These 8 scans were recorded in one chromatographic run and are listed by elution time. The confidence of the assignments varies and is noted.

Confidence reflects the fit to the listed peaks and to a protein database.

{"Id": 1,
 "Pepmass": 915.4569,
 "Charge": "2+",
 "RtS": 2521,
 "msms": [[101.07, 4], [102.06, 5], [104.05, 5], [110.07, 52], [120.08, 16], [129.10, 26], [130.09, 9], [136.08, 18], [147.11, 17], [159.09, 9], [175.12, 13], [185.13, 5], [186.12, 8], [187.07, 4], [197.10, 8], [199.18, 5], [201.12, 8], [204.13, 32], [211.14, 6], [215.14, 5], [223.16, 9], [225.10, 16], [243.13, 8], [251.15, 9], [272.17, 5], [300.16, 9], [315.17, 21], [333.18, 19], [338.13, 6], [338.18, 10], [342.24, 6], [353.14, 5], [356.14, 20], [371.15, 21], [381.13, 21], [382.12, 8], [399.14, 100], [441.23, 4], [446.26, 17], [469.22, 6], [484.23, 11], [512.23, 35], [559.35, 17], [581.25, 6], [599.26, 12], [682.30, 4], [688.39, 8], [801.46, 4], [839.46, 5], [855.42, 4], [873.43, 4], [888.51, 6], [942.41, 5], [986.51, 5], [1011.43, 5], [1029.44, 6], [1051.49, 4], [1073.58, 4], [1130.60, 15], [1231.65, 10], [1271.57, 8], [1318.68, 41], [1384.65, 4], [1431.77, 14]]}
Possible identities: {"(carb)-MSHISTGGGASLELLEGK": "85%"}
Molecular formula: C76H128N22O28S | Precursor error: +0.2 ppm | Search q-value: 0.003 | Order not fixed by the main ion series: M1-H3, G8-A10
Identified fragments: Imm-E 102.06, Imm-M 104.05, Imm-H 110.07, y1-H2O 129.10, y1-NH3 130.09, y1 147.11, y2-H2O 186.12, int EG 187.07, int SH-CO 197.10, int IS 201.12, y2 204.13, int LE-CO 215.14, int HI-CO 223.16, int SH 225.10, int LE 243.13, int HI 251.15, int LEG 300.16, y3-H2O 315.17, y3 333.18, int SHI 338.18, a3 371.15, b3-H2O 381.13, b3 399.14, y4 446.26, a4 484.23, b4 512.23, y5 559.35, b5-H2O 581.25, b5 599.26, b6-H2O 682.30, y6 688.39, y7 801.46, y8 888.51, b10 942.41, b11-H2O 1011.43, b11 1029.44, y11 1073.58, y12 1130.60, y13 1231.65, b13 1271.57, y14 1318.68, b14 1384.65, y15 1431.77

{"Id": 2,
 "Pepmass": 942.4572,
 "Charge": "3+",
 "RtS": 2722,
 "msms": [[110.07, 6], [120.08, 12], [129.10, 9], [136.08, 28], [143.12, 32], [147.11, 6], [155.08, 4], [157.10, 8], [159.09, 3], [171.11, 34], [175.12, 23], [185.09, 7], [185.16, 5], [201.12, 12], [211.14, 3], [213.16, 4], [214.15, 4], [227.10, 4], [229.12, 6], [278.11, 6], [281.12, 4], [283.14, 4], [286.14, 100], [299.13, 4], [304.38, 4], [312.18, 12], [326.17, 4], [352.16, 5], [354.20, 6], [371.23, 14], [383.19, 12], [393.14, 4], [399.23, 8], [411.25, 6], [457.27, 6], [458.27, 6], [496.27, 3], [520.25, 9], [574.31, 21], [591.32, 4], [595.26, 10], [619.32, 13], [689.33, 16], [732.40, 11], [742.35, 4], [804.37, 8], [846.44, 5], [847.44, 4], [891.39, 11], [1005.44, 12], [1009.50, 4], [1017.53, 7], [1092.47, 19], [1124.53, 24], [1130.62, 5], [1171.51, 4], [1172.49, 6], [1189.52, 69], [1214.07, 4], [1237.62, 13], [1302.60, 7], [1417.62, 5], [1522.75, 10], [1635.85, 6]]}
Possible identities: {"GLDLPGIDHVINYDLPSNSDDYVHR as its M+1 isotope": "98%"}
Molecular formula: C124H186N34O42 | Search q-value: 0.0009 | Order not fixed by the main ion series: G1-L2, G6-V10, N12-Y13
Identified fragments: Imm-H 110.07, Imm-Y 136.08, a2 143.12, int PG 155.08, int PS-CO 157.10, b2 171.11, y1 175.12, int PS 185.09, int VI-CO 185.16, int LD-CO 201.12, int LP 211.14, int VI 213.16, int LD 229.12, int NY 278.11, int PSN-H2O 281.12, b3 286.14, int PSN 299.13, y2 312.18, int DLP 326.17, int DHV 352.16, a4 371.23, int DLPG 383.19, int NYD 393.14, b4 399.23, y3 411.25, b5 496.27, int PGIDH 520.25, y4 574.31, y10++ 595.26, int PGIDHV 619.32, y5 689.33, y6 804.37, y7 891.39, y8 1005.44, b10 1017.53, y9 1092.47, b11 1130.62, y10-H2O 1171.51, y10-NH3 1172.49, y10 1189.52, y11 1302.60, y12 1417.62, b14 1522.75, b15 1635.85

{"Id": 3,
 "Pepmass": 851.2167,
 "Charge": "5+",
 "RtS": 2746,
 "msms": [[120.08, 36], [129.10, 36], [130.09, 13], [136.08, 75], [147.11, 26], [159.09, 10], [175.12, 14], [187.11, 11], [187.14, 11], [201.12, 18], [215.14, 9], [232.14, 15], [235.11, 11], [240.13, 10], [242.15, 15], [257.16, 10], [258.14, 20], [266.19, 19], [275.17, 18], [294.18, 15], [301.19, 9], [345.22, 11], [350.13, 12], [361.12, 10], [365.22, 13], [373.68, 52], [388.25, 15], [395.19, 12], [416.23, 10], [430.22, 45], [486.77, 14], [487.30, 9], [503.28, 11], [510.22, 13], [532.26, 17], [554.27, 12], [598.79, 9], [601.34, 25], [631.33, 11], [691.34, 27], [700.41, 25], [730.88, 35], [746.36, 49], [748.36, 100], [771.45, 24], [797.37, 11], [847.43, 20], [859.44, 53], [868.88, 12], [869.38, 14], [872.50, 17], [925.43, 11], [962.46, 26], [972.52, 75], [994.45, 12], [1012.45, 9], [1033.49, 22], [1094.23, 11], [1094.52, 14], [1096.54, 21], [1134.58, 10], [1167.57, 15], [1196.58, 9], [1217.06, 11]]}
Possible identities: {"HSHAVVDILPPEADSTVQSLAMSEKPDVTYADVGGMDIQK as its M+1 isotope": "80%", "HSHAVVDILPPEADSTVQ(deam)SLAMSEKPDVTYADVGGMDIQK": "5%"}
Deamidation and a 13C precursor both add about 1 Da.
Identified fragments, taking the likeliest candidate: y1-H2O 129.10, y1-NH3 130.09, Imm-Y 136.08, y1 147.11, int TV 201.12, int YA 235.11, int IQ 242.15, y2-H2O 257.16, y2-NH3 258.14, y2 275.17, int YAD 350.13, int GGMD 361.12, b7++ 373.68, y3 388.25, int PPEA 395.19, b8++ 430.22, b9++ 486.77, y4 503.28, int PPEAD 510.22, b5 532.26, b6 631.33, y6 691.34, b7 746.36, y7 748.36, y8 847.43, b8 859.44, y9 962.46, b9 972.52, y10 1033.49

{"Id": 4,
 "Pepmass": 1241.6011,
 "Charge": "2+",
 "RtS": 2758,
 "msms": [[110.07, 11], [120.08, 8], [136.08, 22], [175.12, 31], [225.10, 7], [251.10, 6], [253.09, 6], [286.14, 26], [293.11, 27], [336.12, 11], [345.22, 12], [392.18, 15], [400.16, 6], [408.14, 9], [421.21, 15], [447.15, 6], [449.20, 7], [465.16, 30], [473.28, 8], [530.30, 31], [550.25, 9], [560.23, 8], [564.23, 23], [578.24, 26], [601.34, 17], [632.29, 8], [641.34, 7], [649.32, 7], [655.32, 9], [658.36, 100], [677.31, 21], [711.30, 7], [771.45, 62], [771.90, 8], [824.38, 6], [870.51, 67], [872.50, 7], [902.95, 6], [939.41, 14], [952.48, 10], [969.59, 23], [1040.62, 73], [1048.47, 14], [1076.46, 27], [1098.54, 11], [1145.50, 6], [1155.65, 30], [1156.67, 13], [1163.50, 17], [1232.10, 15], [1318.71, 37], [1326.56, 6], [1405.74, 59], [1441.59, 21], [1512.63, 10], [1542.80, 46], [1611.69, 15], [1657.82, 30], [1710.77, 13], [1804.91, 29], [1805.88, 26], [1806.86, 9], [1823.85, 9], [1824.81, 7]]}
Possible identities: {"IGDYEVFDHSYDAVVIGAGGAGLR as its M+1 isotope": "99%"}
Molecular formula: C111H165N29O36 | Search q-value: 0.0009 | Order not fixed by the main ion series: I1-D3, G20-A21, G22-L23
Identified fragments: Imm-H 110.07, Imm-F 120.08, Imm-Y 136.08, y1 175.12, int HS 225.10, int SY 251.10, int DH 253.09, b3 286.14, int YE 293.11, int GDY 336.12, y3 345.22, int YEV 392.18, int FDH 400.16, int DYE 408.14, a4 421.21, b4 449.20, int GDYE 465.16, y5 473.28, y6 530.30, a5 550.25, b5-H2O 560.23, b5 578.24, y7 601.34, y8-NH3 641.34, a6 649.32, y8 658.36, b6 677.31, y9 771.45, y16++ 771.90, b7 824.38, y10 870.51, y18++ 902.95, b8 939.41, y19++ 952.48, y11 969.59, y12 1040.62, a9 1048.47, b9 1076.46, y21++ 1098.54, b10-H2O 1145.50, y13 1155.65, b10 1163.50, parent-H2O++ 1232.10, y14 1318.71, b11 1326.56, y15 1405.74, b12 1441.59, b13 1512.63, y16 1542.80, b14 1611.69, y17 1657.82, b15 1710.77, y18 1804.91, b16 1823.85

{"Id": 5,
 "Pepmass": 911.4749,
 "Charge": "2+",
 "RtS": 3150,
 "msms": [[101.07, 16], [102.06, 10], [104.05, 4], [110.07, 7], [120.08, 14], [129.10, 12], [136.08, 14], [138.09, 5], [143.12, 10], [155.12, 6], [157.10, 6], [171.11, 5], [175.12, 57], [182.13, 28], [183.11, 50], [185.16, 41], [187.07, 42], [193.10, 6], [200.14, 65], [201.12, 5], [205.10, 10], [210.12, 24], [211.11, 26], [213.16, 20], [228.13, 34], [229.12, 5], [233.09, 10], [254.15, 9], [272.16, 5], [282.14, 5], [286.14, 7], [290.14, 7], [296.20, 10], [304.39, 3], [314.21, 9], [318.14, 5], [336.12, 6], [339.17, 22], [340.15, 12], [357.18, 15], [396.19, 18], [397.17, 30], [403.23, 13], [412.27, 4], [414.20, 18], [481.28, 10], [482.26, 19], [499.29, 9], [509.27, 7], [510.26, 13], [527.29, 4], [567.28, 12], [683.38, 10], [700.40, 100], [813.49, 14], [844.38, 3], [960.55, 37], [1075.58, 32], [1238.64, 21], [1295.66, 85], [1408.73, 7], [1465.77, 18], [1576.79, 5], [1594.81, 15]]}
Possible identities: {"QVEGIGYDFIPTVLDR": "99%"}
Molecular formula: C83H128N20O26 | Precursor error: +2.4 ppm | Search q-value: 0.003 | Order not fixed by the main ion series: Q1-V2, P11-V13
Identified fragments: a1 101.07, Imm-E 102.06, Imm-F 120.08, Imm-Y 136.08, int GI-CO 143.12, int GI 171.11, y1 175.12, int TV-H2O 183.11, int VL-CO 185.16, int EG 187.07, a2 200.14, int TV 201.12, b2-H2O 210.12, b2-NH3 211.11, int VL 213.16, b2 228.13, int VE 229.12, int VEG 286.14, y2 290.14, int TVL-H2O 296.20, int TVL 314.21, int GYD 336.12, b3-H2O 339.17, b3-NH3 340.15, b3 357.18, b4-H2O 396.19, b4-NH3 397.17, y3 403.23, b4 414.20, a5 499.29, b5-H2O 509.27, b5-NH3 510.26, b5 527.29, b6-NH3 567.28, y6-NH3 683.38, y6 700.40, y7 813.49, b8-H2O 844.38, y8 960.55, y9 1075.58, y10 1238.64, y11 1295.66, y12 1408.73, y13 1465.77, y14-H2O 1576.79, y14 1594.81

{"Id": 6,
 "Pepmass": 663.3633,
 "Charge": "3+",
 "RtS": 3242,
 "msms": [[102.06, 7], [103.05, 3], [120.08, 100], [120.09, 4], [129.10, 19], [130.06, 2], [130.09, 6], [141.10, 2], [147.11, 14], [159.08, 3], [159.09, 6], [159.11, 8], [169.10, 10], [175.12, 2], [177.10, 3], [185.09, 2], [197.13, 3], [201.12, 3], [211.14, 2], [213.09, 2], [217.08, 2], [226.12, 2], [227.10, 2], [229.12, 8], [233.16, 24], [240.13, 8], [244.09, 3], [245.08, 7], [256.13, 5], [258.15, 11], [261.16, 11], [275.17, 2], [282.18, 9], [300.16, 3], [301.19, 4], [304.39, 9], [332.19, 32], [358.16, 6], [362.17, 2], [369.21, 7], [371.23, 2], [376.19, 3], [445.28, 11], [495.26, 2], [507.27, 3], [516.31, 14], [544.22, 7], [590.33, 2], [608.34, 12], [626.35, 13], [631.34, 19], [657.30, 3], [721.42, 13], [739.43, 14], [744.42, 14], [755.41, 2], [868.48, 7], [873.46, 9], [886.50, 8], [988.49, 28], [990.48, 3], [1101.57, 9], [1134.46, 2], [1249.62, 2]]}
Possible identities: {"EKSPAIIFIDELDAIGQK as its M+1 isotope": "99%"}
Molecular formula: C90H147N21O29 | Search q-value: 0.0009 | Order not fixed by the main ion series: E1-K2, S3-I6
Identified fragments: a1 102.06, Imm-F 120.08, y1-H2O 129.10, y1-NH3 130.09, int PA-CO 141.10, y1 147.11, int PA 169.10, int SP 185.09, int ID-CO 201.12, int DE-CO 217.08, int ID 229.12, int IF-CO 233.16, b2-H2O 240.13, int DE 245.08, int SPA 256.13, b2 258.15, int IF 261.16, y2 275.17, int PAI 282.18, int LDA 300.16, y3 332.19, int IDE 358.16, int SPAI 369.21, int FID 376.19, y4 445.28, b5-H2O 495.26, y5 516.31, b6-H2O 608.34, b6 626.35, y6 631.34, b7-H2O 721.42, b7 739.43, y7 744.42, y8 873.46, b8 886.50, y9 988.49, y10 1101.57

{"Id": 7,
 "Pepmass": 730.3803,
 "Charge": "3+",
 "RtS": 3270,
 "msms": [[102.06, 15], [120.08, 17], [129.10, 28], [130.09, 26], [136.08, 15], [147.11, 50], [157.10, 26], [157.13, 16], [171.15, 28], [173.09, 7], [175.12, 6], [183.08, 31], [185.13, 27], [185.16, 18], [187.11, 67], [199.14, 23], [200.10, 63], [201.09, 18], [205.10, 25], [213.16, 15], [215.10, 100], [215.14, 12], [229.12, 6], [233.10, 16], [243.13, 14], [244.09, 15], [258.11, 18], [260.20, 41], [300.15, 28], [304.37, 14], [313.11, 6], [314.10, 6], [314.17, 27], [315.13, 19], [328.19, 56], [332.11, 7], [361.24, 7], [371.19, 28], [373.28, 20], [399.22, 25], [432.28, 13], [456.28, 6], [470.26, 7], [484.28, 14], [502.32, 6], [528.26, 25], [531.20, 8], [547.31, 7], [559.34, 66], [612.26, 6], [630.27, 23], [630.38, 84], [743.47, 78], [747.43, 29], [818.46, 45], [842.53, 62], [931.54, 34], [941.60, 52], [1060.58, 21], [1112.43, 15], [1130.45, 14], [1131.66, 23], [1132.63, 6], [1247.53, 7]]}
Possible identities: {"AQDSEVGDGTTSVVVLAGELLK as its M+1 isotope": "99%"}
Molecular formula: C93H158N24O36 | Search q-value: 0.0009 | Order not fixed by the main ion series: A1-Q2, S4-E5, G7-V13
Identified fragments: Imm-E 102.06, y1-H2O 129.10, y1-NH3 130.09, y1 147.11, int VG 157.10, int LA-CO 157.13, int VV-CO 171.15, b2-NH3 183.08, int LA 185.13, int VL-CO 185.16, int SV 187.11, int VV 199.14, b2 200.10, int VL 213.16, int EL-CO 215.14, int EV 229.12, int EL 243.13, int QD 244.09, int AGE 258.11, y2 260.20, int GEL 300.15, int DSE-H2O 314.10, b3 315.13, int DSE 332.11, int LAGE 371.19, y3 373.28, y4 502.32, b5 531.20, y5 559.34, b6-H2O 612.26, b6 630.27, y6 630.38, y7 743.47, y8 842.53, y9 941.60, b12-H2O 1130.45, b13 1247.53

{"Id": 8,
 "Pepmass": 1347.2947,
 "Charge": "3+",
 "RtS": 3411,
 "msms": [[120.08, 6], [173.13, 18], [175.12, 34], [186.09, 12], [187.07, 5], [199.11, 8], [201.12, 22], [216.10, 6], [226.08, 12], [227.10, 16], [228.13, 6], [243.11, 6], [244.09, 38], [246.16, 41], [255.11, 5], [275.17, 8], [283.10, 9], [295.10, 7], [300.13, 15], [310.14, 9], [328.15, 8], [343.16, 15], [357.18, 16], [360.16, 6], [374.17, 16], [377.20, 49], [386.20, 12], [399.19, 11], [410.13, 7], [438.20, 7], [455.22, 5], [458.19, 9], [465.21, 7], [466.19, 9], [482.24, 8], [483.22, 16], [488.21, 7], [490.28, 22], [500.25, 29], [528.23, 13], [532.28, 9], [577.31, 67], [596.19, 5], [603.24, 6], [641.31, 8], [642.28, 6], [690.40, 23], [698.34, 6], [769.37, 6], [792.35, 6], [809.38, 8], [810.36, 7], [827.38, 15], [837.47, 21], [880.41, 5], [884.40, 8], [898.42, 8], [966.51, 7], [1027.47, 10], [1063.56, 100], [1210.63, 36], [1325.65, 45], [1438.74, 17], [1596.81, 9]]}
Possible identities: {"SLGQNPTEAELQDMINEVDADGN(deam)GTIDFPEFLSLMAR as its M+1 isotope": "55%", "SLGQNPTEAELQDMINEVDADGNGTIDFPEFLSLMAR as its M+2 isotope": "20%", "SLGQNPTEAELQDMIN(deam)EVDADGNGTIDFPEFLSLMAR as its M+1 isotope": "10%"}
Deamidation and a 13C precursor both add about 1 Da.
Identified fragments, taking the likeliest candidate: Imm-F 120.08, a2 173.13, y1 175.12, int GQ 186.09, int DA 187.07, int PT 199.11, b2 201.12, int QD-CO 216.10, int PE 227.10, int IN 228.13, int QN 243.11, int QD 244.09, y2 246.16, int GQN 300.13, int PTE-H2O 310.14, int PTE 328.15, int NEV 343.16, int LQD 357.18, int FPE 374.17, y3 377.20, b4 386.20, int PTEA 399.19, int NEVD 458.19, b5-H2O 482.24, b5-NH3 483.22, int LQDM 488.21, y4 490.28, b5 500.25, int PTEAE 528.23, y9++ 532.28, y5 577.31, int PTEAEL 641.31, y6 690.40, b7 698.34, b8-H2O 809.38, b8-NH3 810.36, b8 827.38, y7 837.47, b9-H2O 880.41, b9 898.42, y8 966.51, b10 1027.47, y9 1063.56, y10 1210.63, y11 1325.65, y12 1438.74, y14 1596.81

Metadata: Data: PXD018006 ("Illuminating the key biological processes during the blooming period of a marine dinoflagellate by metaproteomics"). Species of origin: Prorocentrum donghaiense. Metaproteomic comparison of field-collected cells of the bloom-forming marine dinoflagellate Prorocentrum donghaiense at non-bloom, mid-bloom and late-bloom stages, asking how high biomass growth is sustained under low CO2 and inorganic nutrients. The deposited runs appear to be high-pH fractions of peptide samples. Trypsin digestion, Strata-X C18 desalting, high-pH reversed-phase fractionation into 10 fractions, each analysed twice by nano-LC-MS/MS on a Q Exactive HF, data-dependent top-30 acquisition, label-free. Sample conditions: material: cells (field phytoplankton); setting: coastal sea, dinoflagellate bloom area; extract: tryptic peptides, high-pH reversed-phase fraction. Protease for the digest: trypsin. Instrument = Q Exactive HF; fragmentation = HCD.